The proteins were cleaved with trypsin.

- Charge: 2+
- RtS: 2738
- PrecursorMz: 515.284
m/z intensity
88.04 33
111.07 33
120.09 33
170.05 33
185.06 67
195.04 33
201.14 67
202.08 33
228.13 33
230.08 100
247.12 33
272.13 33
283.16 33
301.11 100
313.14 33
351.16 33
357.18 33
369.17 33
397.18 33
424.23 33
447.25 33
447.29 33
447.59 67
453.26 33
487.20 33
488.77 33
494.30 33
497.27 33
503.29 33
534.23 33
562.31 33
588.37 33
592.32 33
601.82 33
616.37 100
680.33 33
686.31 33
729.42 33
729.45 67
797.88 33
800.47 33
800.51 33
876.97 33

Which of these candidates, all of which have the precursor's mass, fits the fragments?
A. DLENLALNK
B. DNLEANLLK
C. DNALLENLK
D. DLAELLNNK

Candidate C: DNALLENLK.

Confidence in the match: secure, 98%
Peak assignments:
* 88.04 = a1
* 230.08 = b2
* 301.11 = b3
* 357.18 = int(LEN)
* 503.29 = y4
* 616.37 = y5
* 729.45 = y6